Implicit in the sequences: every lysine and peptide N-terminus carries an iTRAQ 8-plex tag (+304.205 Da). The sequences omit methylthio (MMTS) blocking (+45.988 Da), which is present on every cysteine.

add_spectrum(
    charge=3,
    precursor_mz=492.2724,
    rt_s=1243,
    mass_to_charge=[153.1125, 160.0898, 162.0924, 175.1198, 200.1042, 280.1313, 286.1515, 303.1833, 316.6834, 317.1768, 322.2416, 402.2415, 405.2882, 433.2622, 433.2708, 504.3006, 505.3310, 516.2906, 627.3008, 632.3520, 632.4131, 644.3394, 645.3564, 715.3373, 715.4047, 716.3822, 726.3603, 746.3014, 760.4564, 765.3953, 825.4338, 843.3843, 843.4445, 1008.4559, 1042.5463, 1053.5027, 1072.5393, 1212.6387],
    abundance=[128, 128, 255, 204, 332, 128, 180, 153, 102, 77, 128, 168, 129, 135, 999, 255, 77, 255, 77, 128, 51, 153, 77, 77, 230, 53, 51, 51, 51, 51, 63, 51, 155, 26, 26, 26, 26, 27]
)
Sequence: QAQQAQNVQR (near certain)
Intensity explained: 55%; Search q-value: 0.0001; Protein: Suppressor of SWI4 1 homolog (PPAN, Q9NQ55); Residues: 326-335; Taxon: Homo sapiens
Explained peaks: 175.1198 (y1), 200.1042 (int AQ), 286.1515 (y2-NH3), 303.1833 (y2), 402.2415 (y3), 433.2708 (b1), 504.3006 (b2), 516.2906 (y4), 644.3394 (y5), 843.4445 (y7), 1042.5463 (y9)

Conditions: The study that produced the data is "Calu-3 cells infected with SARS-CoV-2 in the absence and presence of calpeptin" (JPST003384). The sample was prepared from Homo sapiens. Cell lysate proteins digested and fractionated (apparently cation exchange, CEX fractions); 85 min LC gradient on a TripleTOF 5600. Conditions of this sample: strain: Calu-3; material: cells. The protease here was trypsin. The mass spectrometer was TripleTOF 5600.